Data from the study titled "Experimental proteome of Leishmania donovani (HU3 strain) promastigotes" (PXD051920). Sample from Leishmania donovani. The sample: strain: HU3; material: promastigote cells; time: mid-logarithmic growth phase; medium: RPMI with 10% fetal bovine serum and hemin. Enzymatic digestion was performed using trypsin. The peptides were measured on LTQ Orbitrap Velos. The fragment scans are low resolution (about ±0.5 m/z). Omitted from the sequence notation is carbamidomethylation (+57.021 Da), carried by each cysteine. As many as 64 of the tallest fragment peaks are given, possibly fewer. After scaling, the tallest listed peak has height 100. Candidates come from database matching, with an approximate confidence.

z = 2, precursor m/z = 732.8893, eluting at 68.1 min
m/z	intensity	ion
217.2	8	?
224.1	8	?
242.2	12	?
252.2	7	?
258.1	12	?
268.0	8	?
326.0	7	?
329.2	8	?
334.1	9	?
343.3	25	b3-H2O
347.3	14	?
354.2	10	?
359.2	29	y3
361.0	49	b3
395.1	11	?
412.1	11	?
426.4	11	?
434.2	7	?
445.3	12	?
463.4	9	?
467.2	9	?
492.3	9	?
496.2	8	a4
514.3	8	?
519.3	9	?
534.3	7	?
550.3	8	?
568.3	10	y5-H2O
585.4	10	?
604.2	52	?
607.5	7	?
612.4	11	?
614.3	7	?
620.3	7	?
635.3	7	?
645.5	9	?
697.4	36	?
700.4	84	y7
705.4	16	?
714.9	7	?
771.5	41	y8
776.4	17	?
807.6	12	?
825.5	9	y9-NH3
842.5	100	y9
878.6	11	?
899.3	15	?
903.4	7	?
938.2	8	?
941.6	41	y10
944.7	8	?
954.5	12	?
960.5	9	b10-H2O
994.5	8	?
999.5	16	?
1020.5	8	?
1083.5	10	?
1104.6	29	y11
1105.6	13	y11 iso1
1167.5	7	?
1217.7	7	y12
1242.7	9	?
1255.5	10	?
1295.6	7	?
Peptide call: CSLYVAAGGVKPSR
Estimated confidence: firm, 99%
Chemical formula: C63H105N19O19S
Theoretical neutral mass: 1463.7555 Da
Explained intensity: 46%
Bonds covered: 7 of 13
Measured neutral mass: 1463.764 Da